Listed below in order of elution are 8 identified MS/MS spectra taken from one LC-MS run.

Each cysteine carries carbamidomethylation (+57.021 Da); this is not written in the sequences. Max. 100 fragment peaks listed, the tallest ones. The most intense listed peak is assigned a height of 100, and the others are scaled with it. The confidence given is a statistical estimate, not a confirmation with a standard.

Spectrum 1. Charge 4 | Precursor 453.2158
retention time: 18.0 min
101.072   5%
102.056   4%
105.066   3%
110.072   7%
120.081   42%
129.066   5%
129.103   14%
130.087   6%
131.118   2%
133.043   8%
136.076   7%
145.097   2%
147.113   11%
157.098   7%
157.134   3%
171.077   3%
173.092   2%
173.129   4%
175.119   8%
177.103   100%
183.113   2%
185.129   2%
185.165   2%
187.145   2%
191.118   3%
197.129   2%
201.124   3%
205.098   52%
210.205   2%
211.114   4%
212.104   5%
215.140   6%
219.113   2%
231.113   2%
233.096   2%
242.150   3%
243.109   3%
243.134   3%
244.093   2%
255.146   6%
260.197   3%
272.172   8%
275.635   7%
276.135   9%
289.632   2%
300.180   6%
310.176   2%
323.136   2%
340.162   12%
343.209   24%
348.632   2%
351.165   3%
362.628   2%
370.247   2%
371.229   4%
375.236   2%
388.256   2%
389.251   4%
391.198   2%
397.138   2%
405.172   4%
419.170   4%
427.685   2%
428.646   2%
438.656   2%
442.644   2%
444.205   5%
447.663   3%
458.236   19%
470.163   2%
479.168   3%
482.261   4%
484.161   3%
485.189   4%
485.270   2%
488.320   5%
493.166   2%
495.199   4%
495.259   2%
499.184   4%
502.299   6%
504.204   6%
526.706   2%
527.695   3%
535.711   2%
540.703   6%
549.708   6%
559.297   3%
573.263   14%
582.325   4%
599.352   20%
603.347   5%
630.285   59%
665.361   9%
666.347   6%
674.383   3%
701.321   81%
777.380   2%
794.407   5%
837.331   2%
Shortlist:
1. LSCHDSHCTLPNQIK (confidence 90%)
Mods: only the fixed ones | Formula: C74H120N24O25S2 | Cleavages seen: 9 of 14
Identified fragments: 101.072 = immonium Q; 110.072 = immonium H; 129.103 = y1-18; 130.087 = y1-17; 133.043 = immonium C(cam); 147.113 = y1; 173.129 = a2; 183.113 = b2-18; 201.124 = b2; 260.197 = y2; 300.180 = y5^2; 370.247 = y3-18; 371.229 = y3-17; 388.256 = y3; 419.170 = b7^2; 485.270 = y4-17; 499.184 = b8^2; 502.299 = y4; 540.703 = b9-18^2; 549.708 = b9^2; 582.325 = y5-17; 599.352 = y5; 837.331 = b7

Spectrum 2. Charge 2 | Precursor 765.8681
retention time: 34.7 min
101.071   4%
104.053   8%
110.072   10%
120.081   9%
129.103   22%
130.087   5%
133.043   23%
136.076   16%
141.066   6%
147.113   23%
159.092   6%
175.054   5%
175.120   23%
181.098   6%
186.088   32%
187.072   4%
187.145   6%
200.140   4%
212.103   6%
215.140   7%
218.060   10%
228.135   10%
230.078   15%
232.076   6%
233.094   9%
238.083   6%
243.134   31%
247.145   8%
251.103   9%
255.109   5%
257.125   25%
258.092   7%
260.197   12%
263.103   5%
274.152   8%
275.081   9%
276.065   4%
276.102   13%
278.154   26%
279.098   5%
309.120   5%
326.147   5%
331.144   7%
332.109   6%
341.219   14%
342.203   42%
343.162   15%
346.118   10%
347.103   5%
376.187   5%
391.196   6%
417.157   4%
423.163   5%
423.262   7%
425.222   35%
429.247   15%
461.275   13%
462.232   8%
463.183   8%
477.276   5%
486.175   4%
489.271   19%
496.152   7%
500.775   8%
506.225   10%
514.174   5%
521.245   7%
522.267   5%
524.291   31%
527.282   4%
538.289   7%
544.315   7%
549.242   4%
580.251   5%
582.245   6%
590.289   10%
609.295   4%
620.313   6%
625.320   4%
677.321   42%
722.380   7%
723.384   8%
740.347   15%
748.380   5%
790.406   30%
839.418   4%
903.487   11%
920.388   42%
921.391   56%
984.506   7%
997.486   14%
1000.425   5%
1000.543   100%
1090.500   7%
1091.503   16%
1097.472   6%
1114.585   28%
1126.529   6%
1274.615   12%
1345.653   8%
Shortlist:
1. ANACNPLLSQATDR (confidence 90%)
Mods: only the fixed ones | Formula: C61H103N21O23S | Cleavages seen: 11 of 13
Identified fragments: 101.071 = immonium Q; 133.043 = immonium C(cam); 175.120 = y1; 186.088 = b2; 257.125 = b3; 346.118 = int NAC; 391.196 = y3; 417.157 = b4; 462.232 = y4; 500.775 = y9^2; 514.174 = b5-17; 590.289 = y5; 677.321 = y6; 790.406 = y7; 903.487 = y8; 1000.543 = y9; 1114.585 = y10; 1274.615 = y11; 1345.653 = y12

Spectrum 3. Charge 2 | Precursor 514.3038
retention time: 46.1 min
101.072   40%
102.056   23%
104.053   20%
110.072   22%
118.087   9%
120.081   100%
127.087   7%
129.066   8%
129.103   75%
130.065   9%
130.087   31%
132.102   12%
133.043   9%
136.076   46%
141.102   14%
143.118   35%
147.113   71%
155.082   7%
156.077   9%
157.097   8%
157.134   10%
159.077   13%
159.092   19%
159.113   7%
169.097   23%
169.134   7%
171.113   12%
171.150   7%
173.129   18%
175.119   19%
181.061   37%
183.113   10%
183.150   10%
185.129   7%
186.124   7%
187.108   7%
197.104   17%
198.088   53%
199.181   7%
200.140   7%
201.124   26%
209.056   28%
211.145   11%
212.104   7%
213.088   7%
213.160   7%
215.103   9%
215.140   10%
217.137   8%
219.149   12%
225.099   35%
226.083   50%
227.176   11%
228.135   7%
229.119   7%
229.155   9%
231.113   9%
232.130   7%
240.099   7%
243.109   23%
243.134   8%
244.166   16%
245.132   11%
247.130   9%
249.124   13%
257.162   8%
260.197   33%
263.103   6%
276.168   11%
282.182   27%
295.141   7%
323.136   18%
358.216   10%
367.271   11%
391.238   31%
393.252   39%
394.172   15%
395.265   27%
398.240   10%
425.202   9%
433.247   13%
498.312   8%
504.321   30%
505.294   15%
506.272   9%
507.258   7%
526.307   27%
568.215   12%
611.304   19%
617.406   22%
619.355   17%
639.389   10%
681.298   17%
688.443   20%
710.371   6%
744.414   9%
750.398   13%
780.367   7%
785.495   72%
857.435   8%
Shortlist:
1. QNPALLMLK (confidence 99%)
Mods: none | Formula: C46H82N12O12S | Cleavages seen: 7 of 8
Identified fragments: 101.072 = a1; 104.053 = immonium M; 129.103 = y1-18; 130.087 = y1-17; 147.113 = y1; 225.099 = b2-18; 226.083 = b2-17; 243.109 = b2; 260.197 = y2; 282.182 = int PAL; 323.136 = b3-17; 358.216 = int LLM; 391.238 = y3; 393.252 = y7^2; 394.172 = b4-17; 395.265 = int PALL; 504.321 = y4; 505.294 = prec-18^2; 506.272 = b5-18; 507.258 = b5-17; 526.307 = int PALLM; 617.406 = y5; 619.355 = b6-18; 639.389 = int PALLML; 688.443 = y6; 750.398 = b7-18; 785.495 = y7

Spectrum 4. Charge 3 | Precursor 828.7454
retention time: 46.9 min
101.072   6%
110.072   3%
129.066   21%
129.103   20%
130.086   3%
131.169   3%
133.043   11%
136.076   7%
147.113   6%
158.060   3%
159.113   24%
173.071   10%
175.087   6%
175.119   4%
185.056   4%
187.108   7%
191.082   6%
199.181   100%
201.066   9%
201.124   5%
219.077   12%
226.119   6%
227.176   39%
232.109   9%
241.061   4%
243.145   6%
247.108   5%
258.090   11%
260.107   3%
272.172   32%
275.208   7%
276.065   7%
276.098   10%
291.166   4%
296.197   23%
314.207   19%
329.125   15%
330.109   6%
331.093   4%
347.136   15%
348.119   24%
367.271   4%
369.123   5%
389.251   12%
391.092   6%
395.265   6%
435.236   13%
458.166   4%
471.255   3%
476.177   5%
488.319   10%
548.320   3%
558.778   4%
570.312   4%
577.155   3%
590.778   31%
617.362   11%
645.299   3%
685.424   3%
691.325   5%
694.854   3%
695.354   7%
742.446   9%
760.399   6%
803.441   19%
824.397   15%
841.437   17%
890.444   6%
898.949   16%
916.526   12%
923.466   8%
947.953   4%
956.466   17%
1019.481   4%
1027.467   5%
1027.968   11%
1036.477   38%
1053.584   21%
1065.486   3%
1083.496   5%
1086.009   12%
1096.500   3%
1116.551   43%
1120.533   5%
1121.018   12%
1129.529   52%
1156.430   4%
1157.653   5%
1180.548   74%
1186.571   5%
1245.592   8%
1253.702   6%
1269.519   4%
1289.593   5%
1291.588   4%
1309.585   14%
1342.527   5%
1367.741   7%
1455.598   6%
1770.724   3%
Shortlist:
1. IISVCDDGEQNSIHLWEVNKK (confidence 99%)
Mods: only the fixed ones | Formula: C107H170N30O36S | Cleavages seen: 16 of 20
Identified fragments: 101.072 = immonium Q; 110.072 = immonium H; 129.103 = y1-18; 130.086 = y1-17; 133.043 = immonium C(cam); 147.113 = y1; 159.113 = int SV-28; 187.108 = int SV; 199.181 = a2; 201.124 = int IS; 227.176 = b2; 232.109 = int VC-28; 243.145 = int NK; 260.107 = int VC; 275.208 = y2; 276.065 = int CD; 296.197 = b3-18; 314.207 = b3; 347.136 = int SVC; 389.251 = y3; 391.092 = int CDD; 395.265 = b4-18; 471.255 = int EVNK; 488.319 = y4; 617.362 = y5; 803.441 = y6; 841.437 = y14^2; 890.444 = y15-17^2; 898.949 = y15^2; 916.526 = y7; 947.953 = y16-17^2; 956.466 = y16^2; 1027.467 = y17-18^2; 1027.968 = y17-17^2; 1036.477 = y17^2; 1053.584 = y8; 1086.009 = y18^2; 1096.500 = b19-18^2; 1120.533 = y19-18^2; 1121.018 = y19-17^2; 1129.529 = y19^2; 1253.702 = y10; 1367.741 = y11

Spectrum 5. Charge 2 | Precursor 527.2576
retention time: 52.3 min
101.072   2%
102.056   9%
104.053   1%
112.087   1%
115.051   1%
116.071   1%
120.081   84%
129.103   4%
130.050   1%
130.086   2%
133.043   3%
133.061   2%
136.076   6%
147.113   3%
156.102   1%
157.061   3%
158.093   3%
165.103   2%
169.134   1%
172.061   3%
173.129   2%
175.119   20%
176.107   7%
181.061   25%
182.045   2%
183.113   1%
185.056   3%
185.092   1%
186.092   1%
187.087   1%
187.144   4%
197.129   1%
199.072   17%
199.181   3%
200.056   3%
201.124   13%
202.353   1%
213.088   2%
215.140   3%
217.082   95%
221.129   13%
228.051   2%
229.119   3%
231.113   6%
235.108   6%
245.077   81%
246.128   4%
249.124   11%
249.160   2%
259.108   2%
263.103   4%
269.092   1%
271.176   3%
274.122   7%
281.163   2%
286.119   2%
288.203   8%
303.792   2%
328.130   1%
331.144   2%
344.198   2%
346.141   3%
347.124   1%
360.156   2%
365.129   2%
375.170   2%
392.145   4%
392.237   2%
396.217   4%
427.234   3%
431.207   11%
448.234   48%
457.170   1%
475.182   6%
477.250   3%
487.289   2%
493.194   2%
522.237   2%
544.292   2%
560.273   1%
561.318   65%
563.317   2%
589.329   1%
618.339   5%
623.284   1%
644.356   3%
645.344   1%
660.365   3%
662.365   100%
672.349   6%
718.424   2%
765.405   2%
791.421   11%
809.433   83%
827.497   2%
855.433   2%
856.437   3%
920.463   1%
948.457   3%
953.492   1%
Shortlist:
1. DEFTICLR (confidence 99%)
Mods: only the fixed ones | Formula: C45H72N12O15S | Cleavages seen: 6 of 7
Identified fragments: 102.056 = immonium E; 112.087 = immonium R-17; 120.081 = immonium F; 133.043 = immonium C(cam); 158.093 = y1-17; 175.119 = y1; 187.144 = int TI-28; 197.129 = int TI-18; 215.140 = int TI; 217.082 = a2; 221.129 = int FT-28; 231.113 = int FT-18; 245.077 = b2; 246.128 = int IC-28; 249.124 = int FT; 271.176 = y2-17; 274.122 = int IC; 281.163 = y4^2; 288.203 = y2; 375.170 = int TIC; 392.145 = b3; 396.217 = y6-18^2; 431.207 = y3-17; 448.234 = y3; 475.182 = b4-18; 493.194 = b4; 522.237 = int FTIC; 544.292 = y4-17; 561.318 = y4; 644.356 = y5-18; 645.344 = y5-17; 662.365 = y5; 791.421 = y6-18; 809.433 = y6; 920.463 = y7-18

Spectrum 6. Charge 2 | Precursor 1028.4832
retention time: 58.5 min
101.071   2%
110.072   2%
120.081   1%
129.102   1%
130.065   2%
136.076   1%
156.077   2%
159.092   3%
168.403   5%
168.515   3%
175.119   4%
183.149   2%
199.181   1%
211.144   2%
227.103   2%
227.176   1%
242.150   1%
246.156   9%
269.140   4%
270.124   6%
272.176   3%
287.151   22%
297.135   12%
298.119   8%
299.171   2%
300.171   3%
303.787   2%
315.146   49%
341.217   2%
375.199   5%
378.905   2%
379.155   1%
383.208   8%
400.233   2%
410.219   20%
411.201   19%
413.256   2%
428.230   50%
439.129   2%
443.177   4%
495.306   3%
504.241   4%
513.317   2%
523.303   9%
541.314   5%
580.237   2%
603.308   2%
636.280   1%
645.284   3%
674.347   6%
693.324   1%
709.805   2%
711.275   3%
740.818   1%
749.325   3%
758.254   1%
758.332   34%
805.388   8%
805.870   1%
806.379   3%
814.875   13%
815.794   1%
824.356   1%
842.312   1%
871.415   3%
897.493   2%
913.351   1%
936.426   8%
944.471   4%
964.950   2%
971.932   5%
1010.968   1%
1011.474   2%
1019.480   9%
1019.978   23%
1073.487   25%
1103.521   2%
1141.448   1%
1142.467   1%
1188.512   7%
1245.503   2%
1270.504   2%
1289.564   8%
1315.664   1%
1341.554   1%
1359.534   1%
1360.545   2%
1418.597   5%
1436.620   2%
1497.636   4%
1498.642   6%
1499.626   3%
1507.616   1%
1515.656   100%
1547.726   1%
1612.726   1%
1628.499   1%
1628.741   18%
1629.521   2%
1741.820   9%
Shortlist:
1. QWILPETDHMMAVEEAR (confidence 99%)
Mods: none | Formula: C89H138N24O28S2 | Cleavages seen: 15 of 16
Identified fragments: 101.071 = a1; 110.072 = immonium H; 159.092 = immonium W; 175.119 = y1; 183.149 = int LP-28; 199.181 = int IL-28; 211.144 = int LP; 227.103 = int PE; 227.176 = int IL; 246.156 = y2; 272.176 = int WI-28; 287.151 = a2; 297.135 = b2-18; 298.119 = b2-17; 300.171 = int WI; 315.146 = b2; 375.199 = y3; 400.233 = a3; 410.219 = b3-18; 411.201 = b3-17; 413.256 = int WIL; 428.230 = b3; 443.177 = int PETD; 504.241 = y4; 513.317 = a4; 523.303 = b4-18; 541.314 = b4; 580.237 = int PETDH; 603.308 = y5; 636.280 = y11-18^2; 645.284 = y11^2; 674.347 = y6; 709.805 = y12^2; 711.275 = int PETDHM; 749.325 = y13-18^2; 758.332 = y13^2; 805.388 = y7; 805.870 = y14-18^2; 814.875 = y14^2; 871.415 = y15^2; 936.426 = y8; 1019.480 = prec-18^2; 1019.978 = prec-17^2; 1073.487 = y9; 1103.521 = b9-17; 1188.512 = y10; 1289.564 = y11; 1418.597 = y12; 1497.636 = y13-18; 1498.642 = y13-17; 1515.656 = y13; 1628.741 = y14; 1741.820 = y15

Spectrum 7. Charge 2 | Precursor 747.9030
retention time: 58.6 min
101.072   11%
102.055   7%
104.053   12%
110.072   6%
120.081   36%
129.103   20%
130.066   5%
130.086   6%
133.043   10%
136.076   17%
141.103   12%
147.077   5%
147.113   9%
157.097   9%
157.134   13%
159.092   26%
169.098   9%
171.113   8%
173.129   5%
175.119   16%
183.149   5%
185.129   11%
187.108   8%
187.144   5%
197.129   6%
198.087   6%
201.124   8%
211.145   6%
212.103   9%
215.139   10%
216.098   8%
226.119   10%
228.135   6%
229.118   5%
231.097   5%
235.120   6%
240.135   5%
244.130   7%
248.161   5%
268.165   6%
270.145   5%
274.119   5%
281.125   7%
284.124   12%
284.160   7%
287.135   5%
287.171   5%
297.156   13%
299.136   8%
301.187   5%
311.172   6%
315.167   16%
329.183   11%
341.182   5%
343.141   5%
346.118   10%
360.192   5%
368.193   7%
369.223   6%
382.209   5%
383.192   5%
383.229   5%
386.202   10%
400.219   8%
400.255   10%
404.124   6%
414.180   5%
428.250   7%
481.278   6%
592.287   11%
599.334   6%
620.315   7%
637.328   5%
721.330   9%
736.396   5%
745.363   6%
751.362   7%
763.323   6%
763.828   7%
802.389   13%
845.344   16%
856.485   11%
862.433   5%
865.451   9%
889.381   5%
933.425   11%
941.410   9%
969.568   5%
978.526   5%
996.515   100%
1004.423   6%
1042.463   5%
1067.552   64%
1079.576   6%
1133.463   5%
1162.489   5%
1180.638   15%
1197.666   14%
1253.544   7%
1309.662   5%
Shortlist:
1. VGSAIAPYVVFSER (confidence 99%)
Mods: none | Formula: C69H107N17O20 | Cleavages seen: 8 of 13
Identified fragments: 102.055 = immonium E; 120.081 = immonium F; 129.103 = a2; 136.076 = immonium Y; 157.097 = b2; 175.119 = y1; 198.087 = int GSA-18; 216.098 = int GSA; 226.119 = b3-18; 244.130 = b3; 287.135 = y2-17; 287.171 = a4; 297.156 = b4-18; 315.167 = b4; 329.183 = int GSAI; 360.192 = int PYV; 400.255 = a5; 428.250 = b5; 481.278 = b6-18; 637.328 = y5; 736.396 = y6; 996.515 = y8; 1067.552 = y9; 1180.638 = y10

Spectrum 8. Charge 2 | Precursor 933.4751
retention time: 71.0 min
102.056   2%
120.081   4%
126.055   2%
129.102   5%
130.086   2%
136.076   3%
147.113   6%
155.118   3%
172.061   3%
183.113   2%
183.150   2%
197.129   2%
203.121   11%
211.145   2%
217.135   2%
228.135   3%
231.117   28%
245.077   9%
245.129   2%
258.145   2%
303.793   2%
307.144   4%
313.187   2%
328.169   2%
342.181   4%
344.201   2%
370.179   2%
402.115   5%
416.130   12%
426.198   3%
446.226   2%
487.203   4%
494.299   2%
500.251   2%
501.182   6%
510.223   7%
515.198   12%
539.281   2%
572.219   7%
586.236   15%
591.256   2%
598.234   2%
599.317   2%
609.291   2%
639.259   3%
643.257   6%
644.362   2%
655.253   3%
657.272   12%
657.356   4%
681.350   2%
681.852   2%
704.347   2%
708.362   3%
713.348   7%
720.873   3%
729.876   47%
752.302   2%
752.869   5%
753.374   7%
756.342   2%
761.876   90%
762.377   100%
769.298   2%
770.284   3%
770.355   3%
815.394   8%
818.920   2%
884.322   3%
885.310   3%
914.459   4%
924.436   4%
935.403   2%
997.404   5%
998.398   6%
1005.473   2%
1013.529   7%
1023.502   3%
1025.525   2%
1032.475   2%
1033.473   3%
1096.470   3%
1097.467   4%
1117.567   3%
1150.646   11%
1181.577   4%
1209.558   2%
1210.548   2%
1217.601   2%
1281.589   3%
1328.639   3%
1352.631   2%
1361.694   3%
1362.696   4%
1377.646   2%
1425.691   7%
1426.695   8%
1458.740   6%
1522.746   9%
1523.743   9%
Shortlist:
1. VMIPPFGTVTDVVSM(+15.99)EK (confidence 99%)
Mods: oxidation on M15 | Formula: C83H136N18O26S2 | Cleavages seen: 11 of 16
Identified fragments: 102.056 = immonium E; 120.081 = immonium F; 129.102 = y1-18; 130.086 = y1-17; 147.113 = y1; 203.121 = a2; 231.117 = b2; 258.145 = y2-18; 342.181 = int PPF; 344.201 = b3; 446.226 = y4-64; 500.251 = int PPFGT; 510.223 = y4; 599.317 = int PPFGTV; 609.291 = y5; 644.362 = y6-64; 681.350 = y13-64^2; 681.852 = y13-64^2 iso1; 704.347 = y13-18^2; 708.362 = y6; 713.348 = y13^2; 729.876 = y14-64^2; 752.869 = y14-18^2; 753.374 = y14-18^2 iso1; 761.876 = y14^2; 762.377 = y14^2 iso1; 924.436 = y8; 1023.502 = y9; 1117.567 = y11-64; 1181.577 = y11; 1328.639 = y12; 1361.694 = y13-64; 1362.696 = y13-64 iso1; 1425.691 = y13; 1426.695 = y13 iso1; 1458.740 = y14-64; 1522.746 = y14; 1523.743 = y14 iso1

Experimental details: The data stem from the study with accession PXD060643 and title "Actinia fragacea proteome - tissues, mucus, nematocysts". Source organism: Actinia fragacea. Conditions of this sample: extract: SDT buffer protein extract, trypsin digest. Protein digestion was performed with trypsin. Acquisition: HCD on Q Exactive HF.